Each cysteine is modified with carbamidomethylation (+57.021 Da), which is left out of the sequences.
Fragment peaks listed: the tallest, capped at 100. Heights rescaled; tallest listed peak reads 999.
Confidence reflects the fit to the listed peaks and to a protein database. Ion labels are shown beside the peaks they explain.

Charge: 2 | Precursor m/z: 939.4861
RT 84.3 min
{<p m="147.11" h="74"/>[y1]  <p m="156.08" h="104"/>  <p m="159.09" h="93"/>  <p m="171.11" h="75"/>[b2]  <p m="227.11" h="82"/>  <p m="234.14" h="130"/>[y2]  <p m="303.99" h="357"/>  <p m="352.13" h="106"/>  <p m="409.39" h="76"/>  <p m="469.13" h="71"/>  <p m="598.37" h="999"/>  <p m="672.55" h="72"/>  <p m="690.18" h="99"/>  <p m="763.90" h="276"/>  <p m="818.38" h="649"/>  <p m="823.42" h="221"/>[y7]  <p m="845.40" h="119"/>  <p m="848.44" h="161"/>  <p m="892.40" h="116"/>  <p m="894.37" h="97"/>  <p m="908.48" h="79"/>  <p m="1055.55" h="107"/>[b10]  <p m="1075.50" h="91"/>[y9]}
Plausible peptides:
#1 AVAFSITLHDPSEYLSK | 90%
Formula: C86H132N20O27 | Precursor mass error: +0.3 ppm | Matched intensity: 16% | Bond coverage: 5 of 16 | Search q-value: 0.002 | From protein: Premelanosome protein b precursor (pmelb, Q1JQ71) | Protein positions: 230-246 | Species: Danio rerio

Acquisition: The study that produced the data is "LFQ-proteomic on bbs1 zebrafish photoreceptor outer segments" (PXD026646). Species sampled: Danio rerio. Study of the role of Bbs1/BBSome in zebrafish photoreceptor outer segment protein composition. Outer segments were mechanically isolated and sucrose-gradient enriched from adult (5 month) zygotic bbs1 mutants and wild-type sibling controls (4 pooled samples each) and analysed by label-free quantitative proteomics. Sample conditions: material: photoreceptor outer segments (retina); genotype: bbs1 knockout; time: adult, 5 months; extract: sucrose gradient enriched outer segments. The digestion used trypsin. Spectra were acquired by HCD fragmentation; the instrument was Q Exactive HF.